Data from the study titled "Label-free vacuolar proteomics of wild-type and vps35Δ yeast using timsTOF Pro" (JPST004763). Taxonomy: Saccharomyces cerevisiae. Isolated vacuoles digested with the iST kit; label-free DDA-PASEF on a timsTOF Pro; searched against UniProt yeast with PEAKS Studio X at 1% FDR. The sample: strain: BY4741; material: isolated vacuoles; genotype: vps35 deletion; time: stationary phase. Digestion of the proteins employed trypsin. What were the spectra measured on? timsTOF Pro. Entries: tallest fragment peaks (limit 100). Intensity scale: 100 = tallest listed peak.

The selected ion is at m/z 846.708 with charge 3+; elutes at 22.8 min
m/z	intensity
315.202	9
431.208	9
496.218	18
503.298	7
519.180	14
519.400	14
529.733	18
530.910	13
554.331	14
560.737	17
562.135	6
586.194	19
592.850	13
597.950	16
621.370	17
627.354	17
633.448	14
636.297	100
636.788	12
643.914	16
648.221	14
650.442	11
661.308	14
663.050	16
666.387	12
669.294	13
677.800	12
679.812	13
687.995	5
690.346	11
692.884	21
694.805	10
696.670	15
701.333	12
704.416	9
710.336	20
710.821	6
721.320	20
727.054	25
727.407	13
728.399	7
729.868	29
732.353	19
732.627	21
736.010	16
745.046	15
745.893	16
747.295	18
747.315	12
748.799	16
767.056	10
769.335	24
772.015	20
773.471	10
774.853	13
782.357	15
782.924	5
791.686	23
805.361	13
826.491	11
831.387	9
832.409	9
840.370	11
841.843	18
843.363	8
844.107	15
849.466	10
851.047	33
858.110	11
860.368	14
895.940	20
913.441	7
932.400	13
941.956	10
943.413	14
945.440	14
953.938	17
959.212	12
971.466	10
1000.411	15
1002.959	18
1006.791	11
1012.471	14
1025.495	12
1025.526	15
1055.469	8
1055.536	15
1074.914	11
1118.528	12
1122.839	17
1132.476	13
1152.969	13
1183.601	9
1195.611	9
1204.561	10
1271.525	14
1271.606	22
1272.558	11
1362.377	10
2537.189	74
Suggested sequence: GNEM(ox)AEVLMEFPELYTEM(ox)SGTK, strong
Mods: oxidation on M4 and oxidation on M18
Elemental formula: C108H168N24O40S3
Matched intensity: 15%
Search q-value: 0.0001
Protein's organism: Saccharomyces cerevisiae
Residues whose order the peaks leave open: G1-A5, M9-F11, P12-L14, T16-K22
Assignments: 519.18 is b5+, 636.30 is y11++, 648.22 is b6+, 747.30 is b7+, 769.34 is y7+, 843.36 is b8-NH3+, 860.37 is b8+, 932.40 is y8+, 1271.61 is y11+